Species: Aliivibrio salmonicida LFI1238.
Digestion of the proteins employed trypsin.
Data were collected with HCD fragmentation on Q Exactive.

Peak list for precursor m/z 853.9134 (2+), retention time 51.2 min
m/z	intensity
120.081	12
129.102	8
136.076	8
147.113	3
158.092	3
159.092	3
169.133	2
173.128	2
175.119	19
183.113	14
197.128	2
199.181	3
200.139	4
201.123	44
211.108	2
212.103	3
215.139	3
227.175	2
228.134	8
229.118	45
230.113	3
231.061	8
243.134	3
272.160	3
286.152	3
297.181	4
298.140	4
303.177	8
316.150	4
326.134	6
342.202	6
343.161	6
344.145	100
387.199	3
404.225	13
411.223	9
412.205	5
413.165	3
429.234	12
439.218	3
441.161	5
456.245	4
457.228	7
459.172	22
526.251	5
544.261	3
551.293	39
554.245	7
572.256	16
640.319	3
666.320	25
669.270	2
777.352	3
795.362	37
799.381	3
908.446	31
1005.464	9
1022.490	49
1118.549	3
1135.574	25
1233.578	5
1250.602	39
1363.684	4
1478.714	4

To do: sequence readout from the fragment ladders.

With a charge of 2+, the precursor at m/z 853.9134 amounts to 1705.812 Da as a neutral molecule.

With water plus a proton (19.018) as the starting point, the y ladder from the C-terminus reads:
y1 175.119: +156.101 = R
y2 303.177: +128.058 = Q
y3 404.225: +101.048 = T
y4 551.293: +147.068 = F
y5 666.320: +115.027 = D
y6 795.362: +129.042 = E
y7 908.446: +113.084 = L/I
y8 1022.490: +114.044 = N
y9 1135.574: +113.084 = L/I
y10 1250.602: +115.028 = D
y11 1363.684: +113.082 = L/I
y12 1478.714: +115.030 = D
From the last y ion to the whole peptide (MH+): 228.11 = perhaps D + L/I, or E + V, or M + P, or N + N (order unknown)

b ladder, starting at 1.007 for a proton, read from the N-terminus:
b2 229.118: +228.111 = perhaps D + L/I, or E + V, or M + P (order unknown)
b3 344.145: +115.027 = D
b4 457.228: +113.083 = L/I
b5 572.256: +115.028 = D
b7 799.381: +227.125 = perhaps A + R, or L/I + N, or Q + V (order unknown)

The steps fix [gap 228.111]DLDLNLEDFTQR, where a mass stands for residues that they leave open. Each L may be isoleucine.

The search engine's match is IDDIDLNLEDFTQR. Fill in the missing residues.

228.111 Da is ID, whose residues add up to 228.111.
Peptide mass: 1705.816 Da (calculated).

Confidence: confident
Peak identities:
- 120.08: Imm-F
- 158.09: y1-NH3
- 175.12: y1
- 200.14: int LN-CO
- 201.12: a2
- 211.11: b2-H2O
- 212.10: int TQ-H2O
- 215.14: int LE-CO
- 228.13: int LN
- 229.12: b2
- 230.11: int TQ
- 231.06: int DD
- 243.13: int LE
- 286.15: y2-NH3
- 303.18: y2
- 316.15: a3
- 326.13: b3-H2O
- 342.20: int IDL
- 343.16: int DLN
- 344.15: b3
- 387.20: y3-NH3
- 404.23: y3
- 429.23: a4
- 439.22: b4-H2O
- 456.25: int IDLN
- 457.23: b4
- 459.17: int DDID
- 544.26: a5
- 551.29: y4
- 554.25: b5-H2O
- 572.26: b5
- 666.32: y5
- 777.35: y6-H2O
- 795.36: y6
- 799.38: b7
- 908.45: y7
- 1005.46: y8-NH3
- 1022.49: y8
- 1118.55: y9-NH3
- 1135.57: y9
- 1233.58: y10-NH3
- 1250.60: y10
- 1363.68: y11
- 1478.71: y12